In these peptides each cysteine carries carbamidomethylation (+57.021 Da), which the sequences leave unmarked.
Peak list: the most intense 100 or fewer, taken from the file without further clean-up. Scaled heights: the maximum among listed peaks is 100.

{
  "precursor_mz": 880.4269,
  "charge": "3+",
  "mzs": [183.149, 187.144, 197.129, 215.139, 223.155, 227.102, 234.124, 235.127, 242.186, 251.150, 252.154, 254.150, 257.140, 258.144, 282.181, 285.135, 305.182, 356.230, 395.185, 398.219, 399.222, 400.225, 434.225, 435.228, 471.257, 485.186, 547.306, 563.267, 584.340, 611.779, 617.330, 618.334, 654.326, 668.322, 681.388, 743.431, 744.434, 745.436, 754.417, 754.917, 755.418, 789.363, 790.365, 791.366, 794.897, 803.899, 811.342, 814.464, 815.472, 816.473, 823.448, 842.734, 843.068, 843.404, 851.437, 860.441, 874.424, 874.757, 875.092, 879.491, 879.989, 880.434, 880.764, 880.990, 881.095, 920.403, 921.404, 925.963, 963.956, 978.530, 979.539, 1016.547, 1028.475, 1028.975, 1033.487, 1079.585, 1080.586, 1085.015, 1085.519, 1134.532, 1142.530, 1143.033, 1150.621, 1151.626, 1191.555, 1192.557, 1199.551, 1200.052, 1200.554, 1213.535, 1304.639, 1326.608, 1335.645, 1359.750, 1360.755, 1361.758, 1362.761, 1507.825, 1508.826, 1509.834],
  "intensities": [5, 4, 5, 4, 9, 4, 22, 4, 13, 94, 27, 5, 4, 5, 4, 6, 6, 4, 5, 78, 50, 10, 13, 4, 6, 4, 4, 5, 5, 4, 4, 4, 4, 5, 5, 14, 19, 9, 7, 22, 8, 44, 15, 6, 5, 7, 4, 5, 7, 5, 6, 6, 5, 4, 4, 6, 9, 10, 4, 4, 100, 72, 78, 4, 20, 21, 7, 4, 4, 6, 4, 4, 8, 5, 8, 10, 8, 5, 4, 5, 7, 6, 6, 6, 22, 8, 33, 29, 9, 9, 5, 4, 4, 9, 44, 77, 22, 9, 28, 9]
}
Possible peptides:
* LKNDIEEQETLLGTIMPEEESAK with a sodium ion in place of a proton (+21.982 Da); the site is not settled (fairly high)
Protein's organism: Homo sapiens | Neutral mass: 2638.259 Da
Annotation: 242.186 [b2] | 305.182 [y3] | 356.230 [b3] | 395.185 [y7^2+] | 434.225 [y4] | 435.228 [y4 isotope] | 471.257 [b4] | 485.186 [int(PEEE)] | 563.267 [y5] | 584.340 [b5] | 611.779 [b10^2+] | 668.322 [b11^2+] | 789.363 [y7] | 790.365 [y7 isotope] | 791.366 [y7 2nd isotope] | 794.897 [b14-H2O^2+] | 803.899 [b14^2+] | 842.734 [y22^3+] | 843.068 [y22^3+ isotope] | 843.404 [y22^3+ 2nd isotope] | 851.437 [b15-H2O^2+] | 860.441 [b15^2+] | 874.424 [p-H2O^3+] | 874.757 [p-H2O^3+ isotope] | 875.092 [p-H2O^3+ 2nd isotope] | 880.434 [p^3+] | 880.764 [p^3+ isotope] | 881.095 [p^3+ 2nd isotope] | 920.403 [y8] | 921.404 [y8 isotope] | 925.963 [b16^2+] | 963.956 [y17^2+] | 1028.475 [y18^2+] | 1028.975 [y18^2+ isotope] | 1033.487 [y9] | 1085.015 [y19^2+] | 1085.519 [y19^2+ isotope] | 1134.532 [y10] | 1142.530 [y20^2+] | 1143.033 [y20^2+ isotope] | 1191.555 [y11] | 1192.557 [y11 isotope] | 1199.551 [y21^2+] | 1200.052 [y21^2+ isotope] | 1200.554 [y21^2+ 2nd isotope] | 1304.639 [y12] | 1335.645 [b11]

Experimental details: The biological material was derived from Homo sapiens. Experimental condition: material: purified recombinant MRN complex with ATM and DNA; strain: Expi293F (expression host); treatment: BS3 crosslinking with 80 bp dsDNA, ATP and ATM; extract: in-gel trypsin digest. The peptides result from digestion with trypsin. Note that the instrument was Orbitrap Exploris 480. Fragment peaks have been charge-reduced to 1+ wherever their charge could be determined.